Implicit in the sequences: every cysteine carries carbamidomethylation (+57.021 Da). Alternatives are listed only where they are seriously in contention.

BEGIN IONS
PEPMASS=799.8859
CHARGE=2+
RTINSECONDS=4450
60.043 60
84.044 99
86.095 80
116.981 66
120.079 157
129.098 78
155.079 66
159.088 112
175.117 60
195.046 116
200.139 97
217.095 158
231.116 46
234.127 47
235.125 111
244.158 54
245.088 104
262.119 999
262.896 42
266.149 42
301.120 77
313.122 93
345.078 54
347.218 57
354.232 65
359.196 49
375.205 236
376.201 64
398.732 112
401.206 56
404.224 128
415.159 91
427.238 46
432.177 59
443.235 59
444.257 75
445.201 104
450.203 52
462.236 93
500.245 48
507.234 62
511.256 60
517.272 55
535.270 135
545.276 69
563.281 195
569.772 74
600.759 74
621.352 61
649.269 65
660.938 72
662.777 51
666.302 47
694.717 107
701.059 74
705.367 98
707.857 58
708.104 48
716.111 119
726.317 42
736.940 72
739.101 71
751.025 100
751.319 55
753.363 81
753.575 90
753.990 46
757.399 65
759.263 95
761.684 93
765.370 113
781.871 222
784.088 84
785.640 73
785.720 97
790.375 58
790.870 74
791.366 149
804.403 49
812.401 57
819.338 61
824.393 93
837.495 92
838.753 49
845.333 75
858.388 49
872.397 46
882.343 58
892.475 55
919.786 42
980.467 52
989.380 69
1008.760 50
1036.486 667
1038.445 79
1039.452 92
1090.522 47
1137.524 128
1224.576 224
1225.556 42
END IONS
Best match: FNLSTPDAAFMTQR
Confidence: 0.99
Elemental formula: C70H107N19O22S
Theoretical neutral mass: 1597.7559 Da
Intensity explained: 42%
Cleavages seen: 9 of 13
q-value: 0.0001
Observed mass: 1597.757 Da
Peak identities: b2 at 262.12, y9 at 1036.49, b3 at 375.21, y11 at 1224.58, b5 at 563.28, imm F at 120.08, parent-NH3 2+ at 791.37, y4 at 535.27, y3 at 404.22, y10 at 1137.52, b2-NH3 at 245.09, b4-NH3 at 445.20, imm Q-NH3 at 84.04, y7 at 824.39, b4 at 462.24, y6 at 753.36, imm L/I at 86.10, parent-H2O 2+ at 790.87, b5-H2O at 545.28, y1 at 175.12, imm S at 60.04, a2 at 234.13

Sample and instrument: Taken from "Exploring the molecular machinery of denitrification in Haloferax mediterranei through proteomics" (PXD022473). Species of origin: Haloferax mediterranei ATCC 33500. The protein sample was treated with trypsin for digestion. Fragment ions were generated by CID.